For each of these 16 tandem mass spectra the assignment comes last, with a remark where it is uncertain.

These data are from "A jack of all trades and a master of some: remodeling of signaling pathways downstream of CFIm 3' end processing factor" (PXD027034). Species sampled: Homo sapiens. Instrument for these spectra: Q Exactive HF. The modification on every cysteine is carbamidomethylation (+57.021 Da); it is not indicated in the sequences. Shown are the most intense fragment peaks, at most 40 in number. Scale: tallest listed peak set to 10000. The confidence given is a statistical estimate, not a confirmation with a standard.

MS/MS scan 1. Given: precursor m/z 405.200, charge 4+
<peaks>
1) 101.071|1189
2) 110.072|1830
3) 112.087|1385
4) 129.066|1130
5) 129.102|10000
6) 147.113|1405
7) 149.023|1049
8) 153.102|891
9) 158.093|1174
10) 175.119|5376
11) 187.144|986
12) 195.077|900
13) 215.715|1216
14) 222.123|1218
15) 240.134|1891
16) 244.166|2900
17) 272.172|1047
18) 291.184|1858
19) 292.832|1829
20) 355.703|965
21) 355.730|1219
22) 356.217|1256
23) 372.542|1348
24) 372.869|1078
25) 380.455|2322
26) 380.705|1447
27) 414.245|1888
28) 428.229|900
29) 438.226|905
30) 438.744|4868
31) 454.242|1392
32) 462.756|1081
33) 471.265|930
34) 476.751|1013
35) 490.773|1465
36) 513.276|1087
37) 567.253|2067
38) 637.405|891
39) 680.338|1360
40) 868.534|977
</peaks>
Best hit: no confident match

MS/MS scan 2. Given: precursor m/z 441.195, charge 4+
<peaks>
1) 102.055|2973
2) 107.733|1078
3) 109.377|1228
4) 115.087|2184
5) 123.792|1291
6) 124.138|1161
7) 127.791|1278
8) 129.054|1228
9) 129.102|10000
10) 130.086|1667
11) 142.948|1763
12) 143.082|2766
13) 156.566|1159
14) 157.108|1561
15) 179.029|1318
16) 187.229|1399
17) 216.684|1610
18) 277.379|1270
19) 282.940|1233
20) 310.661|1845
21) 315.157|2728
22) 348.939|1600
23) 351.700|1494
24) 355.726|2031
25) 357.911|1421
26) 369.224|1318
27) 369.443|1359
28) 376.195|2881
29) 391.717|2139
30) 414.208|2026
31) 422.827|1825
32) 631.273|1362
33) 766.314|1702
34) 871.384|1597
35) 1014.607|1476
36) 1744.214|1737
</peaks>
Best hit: unidentified

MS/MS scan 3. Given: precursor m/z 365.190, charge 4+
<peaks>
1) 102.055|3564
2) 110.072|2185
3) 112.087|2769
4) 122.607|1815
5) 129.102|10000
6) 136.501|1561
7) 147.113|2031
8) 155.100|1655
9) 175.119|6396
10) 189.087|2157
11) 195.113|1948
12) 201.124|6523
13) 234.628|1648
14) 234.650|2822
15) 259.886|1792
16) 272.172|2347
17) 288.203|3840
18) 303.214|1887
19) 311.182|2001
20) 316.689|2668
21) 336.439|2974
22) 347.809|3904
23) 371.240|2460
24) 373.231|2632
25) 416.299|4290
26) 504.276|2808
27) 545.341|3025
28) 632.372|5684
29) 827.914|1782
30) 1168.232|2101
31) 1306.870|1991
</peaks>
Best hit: KKS(ph)SSDLSEIRK (less likely, 35%); or KKSSS(ph)DLSEIRK (less likely, 35%); or KKSS(ph)SDLSEIRK (less likely, 30%)
These differ only in where the modification sits.
Fragment assignments under the best match:
147.11: y1+ +K
303.21: y2+ +R
416.30: y3+ +I
545.34: y4+ +E
632.37: y5+ +S
316.69: y5++
373.23: y6++ +L
129.10: b2++ +KK
102.06: Imm-E
112.09: Imm-R-NH3

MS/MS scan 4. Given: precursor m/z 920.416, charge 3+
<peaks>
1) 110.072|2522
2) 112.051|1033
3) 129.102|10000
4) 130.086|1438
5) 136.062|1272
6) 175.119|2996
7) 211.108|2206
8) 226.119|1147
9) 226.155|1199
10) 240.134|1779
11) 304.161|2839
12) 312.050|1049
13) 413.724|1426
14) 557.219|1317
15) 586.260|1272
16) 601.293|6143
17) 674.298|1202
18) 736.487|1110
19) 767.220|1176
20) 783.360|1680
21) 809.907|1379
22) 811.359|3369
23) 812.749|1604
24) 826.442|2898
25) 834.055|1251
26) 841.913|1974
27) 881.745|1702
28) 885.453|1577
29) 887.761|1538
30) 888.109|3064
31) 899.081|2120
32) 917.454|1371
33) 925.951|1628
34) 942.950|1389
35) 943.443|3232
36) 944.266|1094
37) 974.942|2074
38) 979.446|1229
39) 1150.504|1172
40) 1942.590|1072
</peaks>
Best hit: no peptide assigned

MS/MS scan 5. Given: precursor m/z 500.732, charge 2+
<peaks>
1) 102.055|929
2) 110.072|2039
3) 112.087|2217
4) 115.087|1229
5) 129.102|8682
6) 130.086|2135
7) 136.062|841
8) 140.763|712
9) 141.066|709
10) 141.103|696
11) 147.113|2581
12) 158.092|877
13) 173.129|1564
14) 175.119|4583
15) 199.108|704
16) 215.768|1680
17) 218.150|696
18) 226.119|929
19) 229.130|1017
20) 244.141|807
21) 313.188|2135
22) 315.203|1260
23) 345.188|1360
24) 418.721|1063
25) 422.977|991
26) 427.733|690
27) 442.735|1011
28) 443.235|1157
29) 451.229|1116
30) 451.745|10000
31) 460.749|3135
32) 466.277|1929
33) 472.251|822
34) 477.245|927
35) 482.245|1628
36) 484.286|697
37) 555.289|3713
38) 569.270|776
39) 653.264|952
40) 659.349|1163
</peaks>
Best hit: RSTLGS(ph)GSR (about even, 45%); or RSTLGSGS(ph)R (less likely, 35%); or something unlisted (less likely, 20%)
These differ only in where the modification sits.
Fragment assignments under the best match:
175.12: y1+ +R
244.14: b2+ +RS
345.19: b3+ +T
158.09: y1-NH3+
659.35: y7-H3PO4+
451.75: precursor-H3PO4++
112.09: Imm-R-NH3

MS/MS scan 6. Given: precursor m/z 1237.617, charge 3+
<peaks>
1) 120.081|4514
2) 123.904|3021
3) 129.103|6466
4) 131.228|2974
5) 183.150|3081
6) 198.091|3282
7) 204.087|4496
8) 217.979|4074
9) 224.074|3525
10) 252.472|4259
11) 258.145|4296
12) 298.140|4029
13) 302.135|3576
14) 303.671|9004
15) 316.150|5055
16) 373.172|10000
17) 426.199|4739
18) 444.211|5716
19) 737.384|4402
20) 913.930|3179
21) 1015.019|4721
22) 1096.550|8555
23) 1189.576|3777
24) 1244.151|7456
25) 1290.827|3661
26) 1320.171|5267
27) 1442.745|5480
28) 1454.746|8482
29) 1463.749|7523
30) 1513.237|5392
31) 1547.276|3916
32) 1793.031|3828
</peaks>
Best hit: not identified

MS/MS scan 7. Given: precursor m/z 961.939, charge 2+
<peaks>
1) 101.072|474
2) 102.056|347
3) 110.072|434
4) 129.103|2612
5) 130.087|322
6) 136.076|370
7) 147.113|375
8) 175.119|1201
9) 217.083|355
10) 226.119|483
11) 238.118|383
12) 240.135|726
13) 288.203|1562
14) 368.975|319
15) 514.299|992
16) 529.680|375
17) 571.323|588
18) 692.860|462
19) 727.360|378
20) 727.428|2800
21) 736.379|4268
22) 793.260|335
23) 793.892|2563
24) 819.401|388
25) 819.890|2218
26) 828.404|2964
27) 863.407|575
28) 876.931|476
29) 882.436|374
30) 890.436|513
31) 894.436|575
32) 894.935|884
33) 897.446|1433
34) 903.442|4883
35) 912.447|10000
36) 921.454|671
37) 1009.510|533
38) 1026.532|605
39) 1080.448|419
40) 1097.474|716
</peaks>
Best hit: no confident match

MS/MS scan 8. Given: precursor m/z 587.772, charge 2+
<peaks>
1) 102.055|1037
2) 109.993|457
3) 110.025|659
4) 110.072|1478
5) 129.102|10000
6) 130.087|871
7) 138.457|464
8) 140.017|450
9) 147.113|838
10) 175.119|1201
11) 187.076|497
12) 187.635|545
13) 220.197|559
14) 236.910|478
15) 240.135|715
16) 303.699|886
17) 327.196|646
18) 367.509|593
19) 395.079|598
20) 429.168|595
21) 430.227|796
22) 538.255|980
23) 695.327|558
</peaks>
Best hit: no confident match

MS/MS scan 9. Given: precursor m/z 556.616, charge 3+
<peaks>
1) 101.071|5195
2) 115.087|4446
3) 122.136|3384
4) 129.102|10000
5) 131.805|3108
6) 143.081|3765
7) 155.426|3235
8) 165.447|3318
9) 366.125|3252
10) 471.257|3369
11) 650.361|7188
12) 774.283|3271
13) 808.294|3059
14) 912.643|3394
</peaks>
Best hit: unknown

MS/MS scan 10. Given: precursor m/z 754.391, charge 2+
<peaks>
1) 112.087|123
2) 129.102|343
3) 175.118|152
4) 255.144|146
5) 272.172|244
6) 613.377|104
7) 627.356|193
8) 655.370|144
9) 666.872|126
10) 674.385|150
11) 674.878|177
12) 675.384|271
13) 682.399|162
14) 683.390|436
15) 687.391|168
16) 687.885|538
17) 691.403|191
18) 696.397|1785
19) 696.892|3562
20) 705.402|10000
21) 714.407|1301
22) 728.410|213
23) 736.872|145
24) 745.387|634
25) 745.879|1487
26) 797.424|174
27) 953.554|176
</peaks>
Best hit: unknown

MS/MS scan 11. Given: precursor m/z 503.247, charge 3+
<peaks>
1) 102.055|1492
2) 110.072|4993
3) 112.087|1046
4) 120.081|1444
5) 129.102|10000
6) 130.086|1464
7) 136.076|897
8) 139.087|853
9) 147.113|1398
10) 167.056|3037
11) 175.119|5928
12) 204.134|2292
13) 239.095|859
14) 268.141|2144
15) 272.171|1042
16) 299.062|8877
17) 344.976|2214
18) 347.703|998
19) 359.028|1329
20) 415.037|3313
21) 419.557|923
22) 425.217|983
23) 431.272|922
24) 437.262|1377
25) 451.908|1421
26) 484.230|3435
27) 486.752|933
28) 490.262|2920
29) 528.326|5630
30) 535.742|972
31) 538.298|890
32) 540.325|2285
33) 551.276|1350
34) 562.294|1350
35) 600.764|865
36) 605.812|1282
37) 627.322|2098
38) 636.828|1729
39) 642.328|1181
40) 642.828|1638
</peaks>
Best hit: no confident match

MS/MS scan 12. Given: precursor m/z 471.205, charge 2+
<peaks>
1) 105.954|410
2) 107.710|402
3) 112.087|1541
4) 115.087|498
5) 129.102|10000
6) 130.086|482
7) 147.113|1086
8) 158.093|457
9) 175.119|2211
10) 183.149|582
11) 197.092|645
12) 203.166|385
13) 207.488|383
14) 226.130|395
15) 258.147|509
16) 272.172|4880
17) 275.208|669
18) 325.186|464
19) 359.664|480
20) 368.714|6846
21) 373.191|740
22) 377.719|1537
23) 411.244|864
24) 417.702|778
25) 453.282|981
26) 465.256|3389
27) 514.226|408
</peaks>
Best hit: unassigned

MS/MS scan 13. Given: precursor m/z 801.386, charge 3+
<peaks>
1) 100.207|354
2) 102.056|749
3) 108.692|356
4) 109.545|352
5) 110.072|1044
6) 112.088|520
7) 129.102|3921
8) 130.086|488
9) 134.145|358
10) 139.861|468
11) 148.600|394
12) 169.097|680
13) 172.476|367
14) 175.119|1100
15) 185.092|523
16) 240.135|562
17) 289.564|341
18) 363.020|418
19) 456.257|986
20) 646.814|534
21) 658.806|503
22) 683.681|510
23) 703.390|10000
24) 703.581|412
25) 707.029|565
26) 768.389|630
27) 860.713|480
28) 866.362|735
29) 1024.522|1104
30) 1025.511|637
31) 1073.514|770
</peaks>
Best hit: unassigned

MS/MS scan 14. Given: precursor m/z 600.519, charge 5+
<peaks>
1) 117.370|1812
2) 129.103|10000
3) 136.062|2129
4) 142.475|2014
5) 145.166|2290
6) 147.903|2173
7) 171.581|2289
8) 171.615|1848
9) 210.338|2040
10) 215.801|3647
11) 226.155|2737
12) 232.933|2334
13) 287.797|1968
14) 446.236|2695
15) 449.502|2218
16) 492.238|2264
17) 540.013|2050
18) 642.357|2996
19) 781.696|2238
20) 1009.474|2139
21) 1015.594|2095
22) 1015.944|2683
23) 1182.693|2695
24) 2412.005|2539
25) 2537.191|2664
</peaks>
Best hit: no confident match

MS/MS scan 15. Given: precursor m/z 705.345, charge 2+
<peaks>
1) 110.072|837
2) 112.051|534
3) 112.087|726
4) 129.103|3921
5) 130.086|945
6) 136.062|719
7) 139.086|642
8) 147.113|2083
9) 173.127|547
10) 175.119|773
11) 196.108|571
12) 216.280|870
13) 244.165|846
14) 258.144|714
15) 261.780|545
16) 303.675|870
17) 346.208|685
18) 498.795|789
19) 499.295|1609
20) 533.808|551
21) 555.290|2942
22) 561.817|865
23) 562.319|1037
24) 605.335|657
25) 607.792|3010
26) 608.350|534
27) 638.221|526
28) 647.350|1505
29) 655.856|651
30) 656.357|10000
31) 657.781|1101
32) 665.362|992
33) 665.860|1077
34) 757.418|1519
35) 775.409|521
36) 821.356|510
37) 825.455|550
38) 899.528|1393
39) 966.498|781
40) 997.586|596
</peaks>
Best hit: none found

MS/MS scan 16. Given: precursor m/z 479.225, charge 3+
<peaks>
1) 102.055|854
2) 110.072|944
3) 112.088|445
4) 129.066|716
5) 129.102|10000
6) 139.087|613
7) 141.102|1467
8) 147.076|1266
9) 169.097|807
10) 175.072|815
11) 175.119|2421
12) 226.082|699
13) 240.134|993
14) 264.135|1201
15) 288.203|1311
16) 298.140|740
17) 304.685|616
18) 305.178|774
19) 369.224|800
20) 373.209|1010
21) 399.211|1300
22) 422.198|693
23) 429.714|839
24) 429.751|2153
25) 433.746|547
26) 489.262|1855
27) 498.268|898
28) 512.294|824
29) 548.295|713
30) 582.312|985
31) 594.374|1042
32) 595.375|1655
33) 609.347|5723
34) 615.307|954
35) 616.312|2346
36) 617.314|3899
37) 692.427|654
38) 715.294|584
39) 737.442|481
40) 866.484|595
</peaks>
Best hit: SSS(ph)VEEKPLSHR (highly likely, 95%)
Fragment assignments:
175.12: y1+ +R
399.21: y3+ +SH
512.29: y4+ +L
609.35: y5+ +P
305.18: y5++
737.44: y6+ +K
369.22: y6++
866.48: y7+ +E
433.75: y7++
498.27: y8++ +E
175.07: b2+ +SS
489.26: y8-H2O++
582.31: y10-H3PO4++
147.08: a2+
102.06: Imm-E
110.07: Imm-H
112.09: Imm-R-NH3